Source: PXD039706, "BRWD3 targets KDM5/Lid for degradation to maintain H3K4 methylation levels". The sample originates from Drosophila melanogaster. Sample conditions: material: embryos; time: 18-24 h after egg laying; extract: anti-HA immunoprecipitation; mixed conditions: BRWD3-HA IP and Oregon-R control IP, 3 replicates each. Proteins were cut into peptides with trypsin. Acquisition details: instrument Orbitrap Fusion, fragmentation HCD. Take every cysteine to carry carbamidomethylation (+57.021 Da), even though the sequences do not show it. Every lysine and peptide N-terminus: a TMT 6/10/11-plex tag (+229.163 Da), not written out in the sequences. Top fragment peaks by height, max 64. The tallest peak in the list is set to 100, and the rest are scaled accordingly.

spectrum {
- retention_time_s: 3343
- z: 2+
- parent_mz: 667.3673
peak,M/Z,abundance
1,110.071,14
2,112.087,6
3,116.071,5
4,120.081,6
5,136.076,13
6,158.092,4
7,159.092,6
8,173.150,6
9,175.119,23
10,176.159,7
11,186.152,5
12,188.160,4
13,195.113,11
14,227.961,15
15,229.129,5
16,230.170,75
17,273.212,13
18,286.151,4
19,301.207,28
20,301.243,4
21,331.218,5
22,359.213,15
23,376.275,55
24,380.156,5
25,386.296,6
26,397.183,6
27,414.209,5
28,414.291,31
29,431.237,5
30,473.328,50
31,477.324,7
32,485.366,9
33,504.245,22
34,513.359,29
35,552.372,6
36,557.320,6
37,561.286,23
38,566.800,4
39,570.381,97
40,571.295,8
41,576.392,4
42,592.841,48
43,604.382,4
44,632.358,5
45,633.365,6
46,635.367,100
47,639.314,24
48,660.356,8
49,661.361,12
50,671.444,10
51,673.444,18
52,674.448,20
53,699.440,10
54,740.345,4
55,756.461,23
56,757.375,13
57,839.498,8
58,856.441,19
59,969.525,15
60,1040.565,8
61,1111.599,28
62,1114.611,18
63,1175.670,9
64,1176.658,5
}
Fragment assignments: 112.09 is imm R-NH3, 158.09 is y1-NH3, 159.09 is imm W, 175.12 is y1, 230.17 is intact tag, 273.21 is a1, 286.15 is y2-NH3, 301.21 is b1, 386.30 is a2, 414.21 is y3-NH3, 414.29 is b2, 431.24 is y3, 485.37 is a3, 513.36 is b3, 571.30 is y5-CH4SO, 635.37 is prec-CH4SO++, 671.44 is a4, 699.44 is b4, 756.46 is b5, 757.38 is y6-CH4SO, 839.50 is b6-CH4SO, 856.44 is y7-CH4SO, 969.53 is y8-CH4SO
Likeliest peptide: AIVWGM[Oxidation]QQR [confident]
Modified residues: oxidation on M6; Monoisotopic mass: 1332.7175 Da; Precursor error: +1.9 ppm; Intensity explained: 42%; Cleavages seen: 7 of 8; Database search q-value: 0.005